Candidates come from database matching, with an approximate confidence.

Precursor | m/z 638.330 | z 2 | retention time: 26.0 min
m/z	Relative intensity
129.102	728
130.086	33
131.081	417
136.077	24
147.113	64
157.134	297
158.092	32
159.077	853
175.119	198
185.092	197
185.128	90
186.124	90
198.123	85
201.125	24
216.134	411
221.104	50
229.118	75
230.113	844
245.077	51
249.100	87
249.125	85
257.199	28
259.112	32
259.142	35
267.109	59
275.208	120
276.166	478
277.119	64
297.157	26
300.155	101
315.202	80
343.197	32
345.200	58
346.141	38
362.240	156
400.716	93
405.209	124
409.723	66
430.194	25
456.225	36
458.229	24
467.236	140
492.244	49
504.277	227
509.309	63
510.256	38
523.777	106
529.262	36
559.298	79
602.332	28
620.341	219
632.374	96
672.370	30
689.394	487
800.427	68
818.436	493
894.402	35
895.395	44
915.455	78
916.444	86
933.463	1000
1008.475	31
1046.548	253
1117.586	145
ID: SAAIDEGKVETR
How sure: secure
Modifications: none
Share of listed intensity explained: 72%
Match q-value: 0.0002
Precursor neutral mass: 1274.645 Da
Order not shown by the fragments: S1-A2
Ion assignments: 131.081 [a_2]; 157.134 [AI-CO internal]; 158.092 [y_1-NH3]; 159.077 [b_2]; 175.119 [y_1]; 185.128 [AI internal]; 186.124 [GK internal]; 201.125 [ID-CO internal]; 229.118 [ID internal]; 230.113 [b_3]; 245.077 [DE internal]; 259.142 [y_2-NH3]; 276.166 [y_2]; 300.155 [AID internal]; 315.202 [a_4]; 343.197 [b_4]; 345.200 [y_6^2+]; 400.716 [y_7-H2O^2+]; 405.209 [y_3]; 409.723 [y_7^2+]; 430.194 [DEGK internal]; 458.229 [b_5]; 467.236 [y_8^2+]; 504.277 [y_4]; 523.777 [y_9^2+]; 559.298 [y_10^2+]; 632.374 [y_5]; 672.370 [y_6-NH3]; 689.394 [y_6]; 800.427 [y_7-H2O]; 818.436 [y_7]; 915.455 [y_8-H2O]; 916.444 [y_8-NH3]; 933.463 [y_8]; 1046.548 [y_9]; 1117.586 [y_10]

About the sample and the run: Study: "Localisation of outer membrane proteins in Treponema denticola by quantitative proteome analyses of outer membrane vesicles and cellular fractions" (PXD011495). Sample source (organism): Treponema denticola ATCC 35405. The sample: strain: ATCC 35405. Protein digestion was performed with trypsin. The measurements were made on Q Exactive.